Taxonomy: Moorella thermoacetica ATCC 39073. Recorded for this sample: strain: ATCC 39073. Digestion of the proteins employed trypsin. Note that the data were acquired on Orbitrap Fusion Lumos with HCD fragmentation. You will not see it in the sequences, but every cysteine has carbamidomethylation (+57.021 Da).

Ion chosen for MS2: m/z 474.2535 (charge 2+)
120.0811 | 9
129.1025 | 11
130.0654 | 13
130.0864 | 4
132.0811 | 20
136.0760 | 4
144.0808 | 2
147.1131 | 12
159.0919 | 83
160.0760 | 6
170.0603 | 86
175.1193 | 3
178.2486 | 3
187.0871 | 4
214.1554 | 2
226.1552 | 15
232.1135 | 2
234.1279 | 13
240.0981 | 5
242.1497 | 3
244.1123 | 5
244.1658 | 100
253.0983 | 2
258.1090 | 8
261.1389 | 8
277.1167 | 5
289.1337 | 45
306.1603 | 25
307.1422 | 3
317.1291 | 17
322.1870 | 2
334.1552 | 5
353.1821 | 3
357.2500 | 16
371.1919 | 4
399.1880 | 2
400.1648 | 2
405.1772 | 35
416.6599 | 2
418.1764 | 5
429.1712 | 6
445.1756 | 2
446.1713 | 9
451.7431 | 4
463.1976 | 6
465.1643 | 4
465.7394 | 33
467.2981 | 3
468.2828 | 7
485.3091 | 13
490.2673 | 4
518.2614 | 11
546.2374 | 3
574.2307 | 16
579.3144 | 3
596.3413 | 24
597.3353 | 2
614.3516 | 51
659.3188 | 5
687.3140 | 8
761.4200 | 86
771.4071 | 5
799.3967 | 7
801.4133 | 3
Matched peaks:
- y1, 147.1131
- y2, 244.1658
- y3, 357.2500
- y4, 485.3091
- y5, 614.3516
- y6, 761.4200
- b2, 334.1552
- b3, 463.1976
- y1-H2O, 129.1025
- y1-NH3, 130.0864
- y2-H2O, 226.1552
- y4-H2O, 467.2981
- y4-NH3, 468.2828
- y5-H2O, 596.3413
- b4-NH3, 574.2307
- b5-NH3, 687.3140
- a2, 306.1603
- precursor-NH3^2, 465.7394
- internal QL-CO, 214.1554
- internal EQ-H2O, 240.0981
- internal QL, 242.1497
- internal EQ, 258.1090
- internal FE, 277.1167
- internal EQL-H2O, 353.1821
- internal EQL, 371.1919
- internal FEQ, 405.1772
- internal FEQL, 518.2614
- F immonium, 120.0811
- W immonium, 159.0919
Leading candidate: WFEQLPK - very strong
Elemental formula: C47H66N10O11
Monoisotopic mass: 946.4913 Da
Residues the ladder does not order: none